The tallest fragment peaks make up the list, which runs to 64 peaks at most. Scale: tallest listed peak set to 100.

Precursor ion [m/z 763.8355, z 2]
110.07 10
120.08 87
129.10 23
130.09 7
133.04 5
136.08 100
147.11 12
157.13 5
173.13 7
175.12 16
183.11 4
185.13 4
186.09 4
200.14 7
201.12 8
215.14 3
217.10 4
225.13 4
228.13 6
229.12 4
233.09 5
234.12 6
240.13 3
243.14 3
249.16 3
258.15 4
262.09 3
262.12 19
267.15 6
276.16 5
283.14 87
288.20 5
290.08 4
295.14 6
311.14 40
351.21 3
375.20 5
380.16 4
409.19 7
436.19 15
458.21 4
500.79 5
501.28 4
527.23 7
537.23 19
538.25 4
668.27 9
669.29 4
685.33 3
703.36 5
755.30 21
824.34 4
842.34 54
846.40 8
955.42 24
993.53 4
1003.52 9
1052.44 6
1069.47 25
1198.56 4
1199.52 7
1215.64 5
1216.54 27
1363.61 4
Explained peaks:
136.08 immonium Y
120.08 immonium F
283.14 a2
842.34 y7
311.14 b2
1216.54 y10
1069.47 y9
955.42 y8
129.10 y1-H2O
755.30 y6
262.12 internal FN
537.23 y4
436.19 y3
147.11 y1
668.27 y5
201.12 internal LS
1199.52 y10-NH3
173.13 internal LS-CO
130.09 y1-NH3
200.14 internal NL-CO
228.13 internal NL
267.15 internal FF-CO
1052.44 y9-NH3
234.12 internal FN-CO
295.14 internal FF
276.16 y2
375.20 internal FNL
133.04 immonium C(cam)
233.09 internal MT
1363.61 y11
183.11 internal LS-H2O
258.15 y2-H2O
458.21 b3
290.08 internal C[Carbamidomethyl]E
262.09 internal TC[Carbamidomethyl]
685.33 b5
Peptide matches: {"YFFNLSSMTC[Carbamidomethyl]EK": "almost certain"}
Modifications: carbamidomethylation on C10 | Theoretical neutral mass: 1525.6581 Da | Matched intensity: 82% | Bond coverage: 11 of 11 | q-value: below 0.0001 | Protein: Tissue factor pathway inhibitor 2 (TFPI2, P48307) | Taxon: Homo sapiens | Precursor neutral mass: 1525.656 Da

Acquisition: This sample is of Homo sapiens origin. The sample: material: integrin adhesion complexes from keratinocytes; time: 72 h culture; extract: DTBP-crosslinked integrin adhesion complex isolation, in-gel trypsin digestion. The enzyme used for digestion was trypsin. The instrument used was Q Exactive HF.